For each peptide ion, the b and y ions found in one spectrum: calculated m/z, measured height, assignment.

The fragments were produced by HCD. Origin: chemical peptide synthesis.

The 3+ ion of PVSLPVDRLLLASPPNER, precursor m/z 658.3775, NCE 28
175.119	2	y1
197.128	18	b2
284.160	14	b3
306.659	6	y5 2+
350.175	1	y6 2+
397.245	7	b4
432.751	1	b8 2+
489.293	3	b9 2+
515.257	2	y4
545.835	4	b10 2+
593.366	1	b6
602.377	4	b11 2+
612.310	11	y5
633.370	5	y11 2+
637.895	3	b12 2+
681.411	3	b13 2+
690.883	1	y12 2+
699.342	8	y6
740.418	2	y13 2+
770.379	8	y7
788.944	84	y14 2+
845.486	10	y15 2+
883.463	5	y8
889.002	100	y16 2+
938.536	17	y17 2+
977.578	1	b9
996.547	1	y9
1090.662	2	b10
1109.631	1	y10
1203.746	1	b11
1274.783	1	b12
1361.815	1	b13

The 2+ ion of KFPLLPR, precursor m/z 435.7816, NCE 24
175.119	1	y1
272.172	1	y2
276.171	17	b2
298.200	26	y5 2+
371.734	6	y6 2+
373.223	1	b3
385.256	3	y3
486.307	1	b4
498.340	3	y4
595.393	100	y5
599.392	1	b5
742.461	19	y6

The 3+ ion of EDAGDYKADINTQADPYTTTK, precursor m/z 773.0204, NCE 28
147.113	4	y1
245.077	26	b2
248.160	6	y2
316.114	5	b3
349.208	12	y3
355.690	15	y6 2+
373.135	1	b4
413.203	4	y7 2+
450.256	13	y4
488.162	3	b5
512.751	4	y9 2+
563.275	5	y10 2+
596.759	5	b11 2+
613.319	5	y5
647.283	14	b12 2+
651.226	3	b6
710.372	100	y6
746.831	3	b14 2+
779.321	2	b7
825.399	48	y7
833.918	2	y15 2+
850.358	3	b8
896.436	74	y8
915.449	6	y16 2+
965.385	10	b9
972.963	2	y17 2+
1001.474	6	y18 2+
1024.495	17	y9
1036.992	6	y19 2+
1078.469	11	b10
1094.506	2	y20 2+
1125.542	12	y10
1192.512	8	b11
1239.585	5	y11
1293.559	3	b12

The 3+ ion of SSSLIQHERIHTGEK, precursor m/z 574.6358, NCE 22
147.113	5	y1
175.071	15	b2
262.103	3	b3
375.187	6	b4
420.738	2	y7 2+
434.225	1	y4
485.259	6	y8 2+
488.271	2	b5
519.770	2	b9 2+
553.789	13	y9 2+
617.818	31	y10 2+
674.360	53	y11 2+
695.365	2	b12 2+
730.902	34	y12 2+
774.418	100	y13 2+
788.397	14	b14 2+
817.934	10	y14 2+

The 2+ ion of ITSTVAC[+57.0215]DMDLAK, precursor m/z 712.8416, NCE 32
147.113	25	y1
215.139	24	b2
331.234	20	y3
577.301	16	y5
692.328	15	y6
852.359	37	y7
923.396	100	y8
1022.465	33	y9
1123.512	21	y10
1210.544	54	y11
1311.592	18	y12

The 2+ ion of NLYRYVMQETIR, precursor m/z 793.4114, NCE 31
175.119	100	y1
228.134	22	b2
288.203	15	y2
389.251	23	y3
391.198	17	b3
547.299	18	b4
710.362	12	b5
777.392	25	y6
809.430	18	b6
876.461	17	y7
1039.524	47	y8
1068.530	15	b8
1197.572	24	b9
1298.620	27	b10
1411.704	17	b11

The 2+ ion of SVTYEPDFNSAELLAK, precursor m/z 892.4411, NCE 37
147.113	18	y1
187.108	100	b2
218.150	32	y2
288.155	85	b3
331.234	24	y3
444.318	31	y4
451.219	5	b4
573.361	23	y5
580.261	3	b5
602.814	6	y11 2+
644.398	15	y6
731.430	20	y7
845.473	17	y8
992.541	21	y9
1107.568	11	y10
1204.621	61	y11
1333.663	5	y12
1496.727	2	y13

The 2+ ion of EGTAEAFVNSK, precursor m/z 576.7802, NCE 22
147.113	3	y1
187.071	4	b2
234.145	10	y2
288.119	11	b3
348.188	31	y3
359.156	7	b4
397.706	1	y7 2+
433.224	6	y8 2+
447.256	32	y4
483.748	11	y9 2+
488.199	8	b5
512.259	2	y10 2+
594.325	59	y5
665.362	100	y6
706.304	3	b7
794.404	55	y7
805.373	3	b8
865.441	26	y8
919.416	1	b9
966.489	7	y9
1023.511	2	y10